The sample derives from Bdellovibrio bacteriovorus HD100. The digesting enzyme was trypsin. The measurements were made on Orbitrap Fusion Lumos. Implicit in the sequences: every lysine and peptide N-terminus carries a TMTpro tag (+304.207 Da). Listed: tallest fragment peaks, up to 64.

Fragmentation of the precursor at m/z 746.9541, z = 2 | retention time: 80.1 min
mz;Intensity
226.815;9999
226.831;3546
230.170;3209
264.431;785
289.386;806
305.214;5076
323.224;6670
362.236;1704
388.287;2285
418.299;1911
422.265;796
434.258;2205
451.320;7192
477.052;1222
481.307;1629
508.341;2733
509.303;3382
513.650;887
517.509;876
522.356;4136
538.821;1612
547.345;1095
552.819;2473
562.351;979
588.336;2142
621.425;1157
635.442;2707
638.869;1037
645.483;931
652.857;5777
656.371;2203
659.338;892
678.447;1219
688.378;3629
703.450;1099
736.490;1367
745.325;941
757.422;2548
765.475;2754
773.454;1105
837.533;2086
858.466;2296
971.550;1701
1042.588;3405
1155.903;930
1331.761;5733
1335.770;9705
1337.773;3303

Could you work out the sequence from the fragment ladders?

A precursor at m/z 746.9541 with charge 2+ means a neutral mass of 1491.894 Da.

y-ion series, C-terminus onward, starting at 19.018 (water plus a proton):
y1 451.320: +432.302 = K(+304.21)
y2 522.356: +71.036 = A
y3 635.442: +113.086 = L/I
y4 736.490: +101.048 = T
y5 837.533: +101.043 = T
From the last y ion to the whole peptide (MH+): 655.37 = unidentified residues

Start at 1.007 (a proton) and follow the b series from the N-terminus:
b1 362.236: +361.229 = G with the terminal +304.21
b2 509.303: +147.067 = F
b3 656.371: +147.068 = F
b4 757.422: +101.051 = T
b5 858.466: +101.044 = T
b6 971.550: +113.084 = L/I
b7 1042.588: +71.038 = A
Beyond the last b ion, up to the whole peptide (MH+, less water): 432.30 = K(+304.21)

Calculated mass 1491.895 Da; matched peptide GFFTTLAK. The ladders do not distinguish L from I.

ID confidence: 0.99
Assignments: 305.214 is whole tag; 362.236 is b1; 451.320 is y1; 481.307 is a2; 509.303 is b2; 522.356 is y2; 635.442 is y3; 656.371 is b3; 736.490 is y4; 757.422 is b4; 837.533 is y5; 858.466 is b5; 971.550 is b6; 1042.588 is b7